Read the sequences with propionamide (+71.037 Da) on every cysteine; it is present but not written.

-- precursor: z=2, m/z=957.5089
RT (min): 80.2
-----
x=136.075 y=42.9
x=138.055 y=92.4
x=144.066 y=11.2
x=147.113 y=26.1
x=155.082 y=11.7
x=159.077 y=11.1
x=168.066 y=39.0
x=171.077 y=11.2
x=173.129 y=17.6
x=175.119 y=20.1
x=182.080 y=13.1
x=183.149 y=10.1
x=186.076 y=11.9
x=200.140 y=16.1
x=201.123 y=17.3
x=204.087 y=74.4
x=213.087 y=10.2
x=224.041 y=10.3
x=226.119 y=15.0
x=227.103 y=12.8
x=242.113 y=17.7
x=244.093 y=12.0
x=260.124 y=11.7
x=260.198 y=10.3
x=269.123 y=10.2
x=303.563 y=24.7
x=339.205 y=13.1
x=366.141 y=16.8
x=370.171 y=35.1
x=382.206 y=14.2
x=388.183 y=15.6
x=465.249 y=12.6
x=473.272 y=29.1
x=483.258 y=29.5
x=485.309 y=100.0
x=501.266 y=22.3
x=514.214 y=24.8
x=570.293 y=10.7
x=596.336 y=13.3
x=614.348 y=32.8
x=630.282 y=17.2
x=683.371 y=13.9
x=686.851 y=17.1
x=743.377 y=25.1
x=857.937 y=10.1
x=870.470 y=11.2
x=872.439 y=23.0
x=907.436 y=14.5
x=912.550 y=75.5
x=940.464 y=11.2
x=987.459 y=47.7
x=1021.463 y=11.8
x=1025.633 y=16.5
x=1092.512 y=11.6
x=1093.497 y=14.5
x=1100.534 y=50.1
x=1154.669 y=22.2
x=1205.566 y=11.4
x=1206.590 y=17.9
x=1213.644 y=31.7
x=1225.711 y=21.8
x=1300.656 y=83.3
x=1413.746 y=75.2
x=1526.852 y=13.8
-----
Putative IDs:
1. TSAAGIISLLDEEEPQLK	0.99
Formula: C83H140N20O31
Precursor error: +2.0 ppm
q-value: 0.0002
Protein: ATP-dependent 20 S proteasome activator (Q9TRB0)
Location: 3-20
Protein's organism: Bos taurus
Observed mass: 1913.003 Da
Peak labels: 485.309 y4, 1300.656 b13, 1413.746 y12, 1100.534 y9, 987.459 y8, 370.171 b5-H2O, 614.348 b7, 1213.644 y10, 483.258 b6-H2O, 473.272 a6, 147.113 y1, 872.439 y7, 501.266 b6, 242.113 b3-H2O, 173.129 int IS-CO, 201.123 int IS, 388.183 b5, 226.119 int PQ, 683.371 b8-H2O, 1526.852 y13, 596.336 b7-H2O, 339.205 int PQL, 227.103 int EP, 260.124 b3, 171.077 b2-H2O, 159.077 int SA, 260.198 y2

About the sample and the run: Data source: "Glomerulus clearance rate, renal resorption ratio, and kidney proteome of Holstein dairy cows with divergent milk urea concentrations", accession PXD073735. The analysed material came from Bos taurus. Recorded for this sample: strain: German Holstein; material: kidney cortex and medulla; medium: total mixed ration, 15% crude protein. Digestion protease: trypsin. Note that the instrument was Q Exactive HF.